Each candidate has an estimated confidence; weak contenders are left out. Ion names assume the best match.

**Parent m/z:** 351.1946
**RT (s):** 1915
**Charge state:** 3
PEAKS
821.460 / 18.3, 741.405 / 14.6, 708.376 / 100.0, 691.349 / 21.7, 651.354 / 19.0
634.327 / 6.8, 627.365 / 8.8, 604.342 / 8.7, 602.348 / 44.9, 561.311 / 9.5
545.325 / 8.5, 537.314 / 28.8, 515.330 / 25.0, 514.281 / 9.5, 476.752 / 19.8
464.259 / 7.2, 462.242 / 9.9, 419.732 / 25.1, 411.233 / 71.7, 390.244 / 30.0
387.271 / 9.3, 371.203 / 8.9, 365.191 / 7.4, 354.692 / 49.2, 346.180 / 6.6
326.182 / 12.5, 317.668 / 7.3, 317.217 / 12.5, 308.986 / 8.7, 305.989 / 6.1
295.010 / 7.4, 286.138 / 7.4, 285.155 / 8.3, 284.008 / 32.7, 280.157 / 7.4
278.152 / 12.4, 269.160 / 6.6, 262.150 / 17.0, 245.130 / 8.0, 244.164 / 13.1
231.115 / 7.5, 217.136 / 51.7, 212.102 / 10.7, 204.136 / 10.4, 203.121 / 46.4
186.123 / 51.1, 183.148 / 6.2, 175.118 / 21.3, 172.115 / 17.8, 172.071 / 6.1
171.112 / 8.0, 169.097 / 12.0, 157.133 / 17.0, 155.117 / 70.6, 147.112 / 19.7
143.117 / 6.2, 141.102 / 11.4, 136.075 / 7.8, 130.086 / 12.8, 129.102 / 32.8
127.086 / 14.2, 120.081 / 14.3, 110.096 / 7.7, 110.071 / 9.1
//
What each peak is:
  120.081 F immonium
  143.117 internal-LG-CO
  171.112 internal-LG
  172.071 internal-GN
  175.118 y1+
  203.121 a2+
  217.136 internal-ML-CO
  231.115 b2+
  245.130 internal-ML
  262.150 y2+
  269.160 y4++
  285.155 internal-LGN
  317.668 y5-NH3++
  326.182 y5++
  346.180 y6-NH3++
  354.692 y6++
  390.244 y3+
  411.233 y7++
  476.752 y8++
  537.314 y4+
  634.327 y5-NH3+
  651.354 y5+
  691.349 y6-NH3+
  708.376 y6+
  821.460 y7+
Call: VMLGNFKSR
Certainty: 99%
Lower-ranked matches: none
Modified residues: none
Calculated monoisotopic mass: 1050.5644 Da
Precursor mass error: -2.3 ppm
Share of listed intensity explained: 49%
From protein: Probable inactive serine protease 37 (PRSS37, A4D1T9)
Protein positions: 63-71

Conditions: The specimen is from Homo sapiens. Digested with trypsin. The technique used to fragment the peptides was HCD.